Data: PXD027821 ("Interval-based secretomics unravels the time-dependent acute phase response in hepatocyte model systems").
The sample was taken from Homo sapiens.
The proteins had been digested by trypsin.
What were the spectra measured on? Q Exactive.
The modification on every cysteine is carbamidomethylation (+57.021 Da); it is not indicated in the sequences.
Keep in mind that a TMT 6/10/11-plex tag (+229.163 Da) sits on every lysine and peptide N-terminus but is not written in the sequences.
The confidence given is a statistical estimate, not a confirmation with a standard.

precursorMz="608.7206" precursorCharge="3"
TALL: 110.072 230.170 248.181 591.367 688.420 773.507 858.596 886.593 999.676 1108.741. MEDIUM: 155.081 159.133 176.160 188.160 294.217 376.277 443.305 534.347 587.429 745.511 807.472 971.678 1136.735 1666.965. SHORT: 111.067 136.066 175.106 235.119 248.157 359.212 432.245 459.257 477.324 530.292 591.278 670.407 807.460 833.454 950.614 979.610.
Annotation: y5+ 688.420; b3+ 886.593; H immonium 110.072; b4+ 999.676; y4+ 591.367; intact tag 230.170; b2+ 773.507; a3+ 858.596; a5+ 1108.741; b5+ 1136.735; a2+ 745.511; y1+ 376.277; a4+ 971.678; y3+ 534.347; b1+ 587.429; int. PG 155.081; b1++ 294.217; y6-H2O+ 807.472; int. HP 235.119; y2+ 477.324; y5-H2O+ 670.407
Possible sequences:
* KWLLHPGGTK: 99%
PTMs: only the fixed ones
Formula: C78[13C]12H145N18[15N]3O18
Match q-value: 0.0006
Species: Homo sapiens
Measured neutral mass: 1823.140 Da
Stretches of unproven order: none